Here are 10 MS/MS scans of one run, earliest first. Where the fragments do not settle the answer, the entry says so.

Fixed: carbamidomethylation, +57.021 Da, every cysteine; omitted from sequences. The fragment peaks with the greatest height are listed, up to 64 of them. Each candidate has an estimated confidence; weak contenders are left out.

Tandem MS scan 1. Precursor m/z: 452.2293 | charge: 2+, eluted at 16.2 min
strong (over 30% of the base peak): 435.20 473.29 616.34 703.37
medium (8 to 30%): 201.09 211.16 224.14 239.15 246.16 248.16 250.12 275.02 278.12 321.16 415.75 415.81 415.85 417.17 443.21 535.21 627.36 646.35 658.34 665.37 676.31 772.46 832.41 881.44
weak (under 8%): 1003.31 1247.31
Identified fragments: {"246.16": "y2 +AR", "616.34": "y5 +EQL", "703.37": "y6 +S", "832.41": "y7 +E", "201.09": "b2 +AE"}
Plausible peptides:
1) AESEQLAR, 0.80
2) other, 0.20
Precursor neutral mass: 902.444 Da

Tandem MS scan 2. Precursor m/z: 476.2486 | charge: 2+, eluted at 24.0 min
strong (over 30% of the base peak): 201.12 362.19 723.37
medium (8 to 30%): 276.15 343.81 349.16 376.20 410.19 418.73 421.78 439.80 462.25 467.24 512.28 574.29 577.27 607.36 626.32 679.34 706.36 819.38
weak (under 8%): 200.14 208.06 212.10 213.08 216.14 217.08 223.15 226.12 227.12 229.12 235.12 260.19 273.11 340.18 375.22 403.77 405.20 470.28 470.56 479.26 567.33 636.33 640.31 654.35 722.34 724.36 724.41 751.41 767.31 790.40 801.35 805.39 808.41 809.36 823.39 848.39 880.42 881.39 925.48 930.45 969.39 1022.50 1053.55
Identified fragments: {"375.22": "y3 +LDK", "512.28": "y4 +H", "626.32": "y5 +N", "723.37": "y6 +P", "362.19": "y6^2", "418.73": "y7^2 +L", "229.12": "b2 +DL", "577.27": "b5 +PNH", "805.39": "b7 +LD", "706.36": "y6-NH3", "201.12": "a2", "467.24": "precursor-H2O^2", "349.16": "int PNH"}
Plausible peptides:
1) DLPNHLDK, 0.95
Monoisotopic mass: 950.4821 Da
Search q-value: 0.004
Precursor neutral mass: 950.483 Da

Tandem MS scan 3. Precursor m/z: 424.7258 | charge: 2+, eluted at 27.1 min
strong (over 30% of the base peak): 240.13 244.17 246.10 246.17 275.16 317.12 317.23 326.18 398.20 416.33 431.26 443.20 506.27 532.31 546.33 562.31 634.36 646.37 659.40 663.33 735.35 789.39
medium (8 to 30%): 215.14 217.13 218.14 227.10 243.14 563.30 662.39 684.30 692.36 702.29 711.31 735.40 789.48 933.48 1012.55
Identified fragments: nothing assigned
Plausible peptides: no confident match
Precursor neutral mass: 847.437 Da

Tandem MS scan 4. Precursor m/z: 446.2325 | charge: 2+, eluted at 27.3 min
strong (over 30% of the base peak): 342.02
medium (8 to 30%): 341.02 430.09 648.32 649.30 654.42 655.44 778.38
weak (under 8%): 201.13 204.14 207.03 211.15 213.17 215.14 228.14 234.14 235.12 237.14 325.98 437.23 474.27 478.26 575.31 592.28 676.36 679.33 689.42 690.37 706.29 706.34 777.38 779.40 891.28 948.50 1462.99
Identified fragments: nothing assigned
Plausible peptides: no reliable match
Precursor neutral mass: 890.450 Da

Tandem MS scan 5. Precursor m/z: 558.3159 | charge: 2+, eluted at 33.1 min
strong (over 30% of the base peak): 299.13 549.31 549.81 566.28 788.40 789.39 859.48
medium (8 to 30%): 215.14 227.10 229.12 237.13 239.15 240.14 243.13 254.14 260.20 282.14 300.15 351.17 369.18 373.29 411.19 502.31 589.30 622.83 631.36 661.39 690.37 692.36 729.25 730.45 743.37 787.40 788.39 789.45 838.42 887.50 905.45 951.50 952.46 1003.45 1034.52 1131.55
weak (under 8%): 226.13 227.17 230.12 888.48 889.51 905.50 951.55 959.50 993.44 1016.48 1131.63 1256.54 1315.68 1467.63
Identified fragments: {"260.20": "y2 +IK", "502.31": "y4 +EL", "631.36": "y5 +E", "730.45": "y6 +V", "859.48": "y7 +E", "743.37": "b6", "239.15": "b2-H2O", "369.18": "b3-NH3", "838.42": "b7-H2O", "951.50": "b8-H2O", "549.31": "precursor-H2O^2", "549.81": "precursor-NH3^2"}
Plausible peptides:
1) QKEVEELIK, 0.90
Monoisotopic mass: 1114.6234 Da
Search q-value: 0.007
Precursor neutral mass: 1114.617 Da

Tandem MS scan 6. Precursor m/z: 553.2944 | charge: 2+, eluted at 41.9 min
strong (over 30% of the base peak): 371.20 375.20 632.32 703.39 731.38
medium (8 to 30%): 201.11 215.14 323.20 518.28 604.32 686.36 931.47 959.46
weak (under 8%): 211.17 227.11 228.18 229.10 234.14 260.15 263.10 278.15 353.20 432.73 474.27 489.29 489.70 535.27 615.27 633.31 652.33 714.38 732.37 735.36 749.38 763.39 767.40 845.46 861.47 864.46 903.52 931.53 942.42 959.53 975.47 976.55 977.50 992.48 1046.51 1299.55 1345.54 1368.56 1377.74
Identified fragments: {"234.14": "y2 +SK", "371.20": "y3 +H", "518.28": "y4 +F", "632.32": "y6 +GG", "215.14": "b2 +TL", "474.27": "b4 +KM", "959.46": "b9"}
Plausible peptides:
1) TLKMGGFHSK, 0.75
2) other, 0.25
Precursor neutral mass: 1104.574 Da

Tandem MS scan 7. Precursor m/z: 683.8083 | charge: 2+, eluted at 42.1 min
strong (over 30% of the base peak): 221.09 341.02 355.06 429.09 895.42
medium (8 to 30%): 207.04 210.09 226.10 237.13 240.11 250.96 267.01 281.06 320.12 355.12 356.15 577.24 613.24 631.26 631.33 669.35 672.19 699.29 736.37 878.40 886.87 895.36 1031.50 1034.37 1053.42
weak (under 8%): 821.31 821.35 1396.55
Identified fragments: nothing assigned
Plausible peptides: none found
Precursor neutral mass: 1365.602 Da

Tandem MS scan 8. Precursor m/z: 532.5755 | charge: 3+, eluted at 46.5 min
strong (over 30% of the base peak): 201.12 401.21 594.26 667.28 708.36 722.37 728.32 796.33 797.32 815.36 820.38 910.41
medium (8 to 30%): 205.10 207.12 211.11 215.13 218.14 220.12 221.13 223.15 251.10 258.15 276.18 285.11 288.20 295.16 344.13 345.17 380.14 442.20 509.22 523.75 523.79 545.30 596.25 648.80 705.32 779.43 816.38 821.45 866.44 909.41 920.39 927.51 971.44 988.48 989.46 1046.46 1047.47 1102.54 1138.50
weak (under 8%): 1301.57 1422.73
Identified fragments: nothing assigned
Plausible peptides: unidentified
Precursor neutral mass: 1594.705 Da

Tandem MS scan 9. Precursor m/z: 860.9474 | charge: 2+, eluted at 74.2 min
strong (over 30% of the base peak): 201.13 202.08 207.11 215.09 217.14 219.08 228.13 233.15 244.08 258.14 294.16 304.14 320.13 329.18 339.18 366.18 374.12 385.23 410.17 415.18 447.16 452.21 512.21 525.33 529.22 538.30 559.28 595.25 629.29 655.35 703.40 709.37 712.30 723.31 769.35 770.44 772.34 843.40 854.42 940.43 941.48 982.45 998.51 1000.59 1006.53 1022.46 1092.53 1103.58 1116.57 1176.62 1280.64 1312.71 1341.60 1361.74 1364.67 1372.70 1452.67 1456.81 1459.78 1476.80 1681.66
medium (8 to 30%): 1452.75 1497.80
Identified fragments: nothing assigned
Plausible peptides: no reliable match
Precursor neutral mass: 1719.880 Da

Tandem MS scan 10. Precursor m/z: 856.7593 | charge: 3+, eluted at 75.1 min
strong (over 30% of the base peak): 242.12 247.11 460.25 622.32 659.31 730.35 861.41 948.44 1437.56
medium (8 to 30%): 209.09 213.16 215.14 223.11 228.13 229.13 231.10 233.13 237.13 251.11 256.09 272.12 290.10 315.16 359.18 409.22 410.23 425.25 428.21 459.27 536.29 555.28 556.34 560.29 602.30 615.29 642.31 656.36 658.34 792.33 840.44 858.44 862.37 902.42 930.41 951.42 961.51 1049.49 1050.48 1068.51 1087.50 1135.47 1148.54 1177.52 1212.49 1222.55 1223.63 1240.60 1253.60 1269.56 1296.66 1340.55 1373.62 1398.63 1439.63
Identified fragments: nothing assigned
Plausible peptides: unidentified
Precursor neutral mass: 2567.256 Da

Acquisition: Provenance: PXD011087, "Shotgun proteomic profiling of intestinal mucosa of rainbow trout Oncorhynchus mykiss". The sample was taken from Oncorhynchus mykiss. Recorded for this sample: material: posterior intestinal mucosa; treatment: Yersinia ruckeri biotype 1 (CSF007-82) bath exposure; time: 3 days post exposure; extract: FASP tryptic digest. Proteolytic enzyme: trypsin. Instrument = TripleTOF 5600.